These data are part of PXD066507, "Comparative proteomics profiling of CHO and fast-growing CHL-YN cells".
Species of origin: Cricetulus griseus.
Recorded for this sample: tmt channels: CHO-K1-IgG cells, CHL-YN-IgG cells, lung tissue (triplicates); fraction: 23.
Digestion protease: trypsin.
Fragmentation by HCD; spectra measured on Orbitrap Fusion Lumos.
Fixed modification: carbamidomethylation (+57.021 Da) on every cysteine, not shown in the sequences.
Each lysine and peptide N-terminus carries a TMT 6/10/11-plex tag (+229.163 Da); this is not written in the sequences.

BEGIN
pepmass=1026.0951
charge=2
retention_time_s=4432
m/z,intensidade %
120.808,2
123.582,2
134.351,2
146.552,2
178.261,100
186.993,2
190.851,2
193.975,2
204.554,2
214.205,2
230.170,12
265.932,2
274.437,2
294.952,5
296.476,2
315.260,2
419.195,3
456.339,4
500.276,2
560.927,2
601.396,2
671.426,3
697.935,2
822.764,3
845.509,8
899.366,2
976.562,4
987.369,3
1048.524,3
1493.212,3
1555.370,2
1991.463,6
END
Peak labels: 845.509 y(5); 456.339 b(2) +IL; 671.426 b(4) +TN; 976.562 b(7) +FTG; 315.260 a(1); 230.170 tag ion
Best match: ILTNFTGVMPPQFK
Confidence: strong
Elemental formula: C91[13C]8H157N19[15N]2O23S; Calculated monoisotopic mass: 2050.1691 Da; Cleavages seen: 4 of 13; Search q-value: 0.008; Neutral mass: 2050.176 Da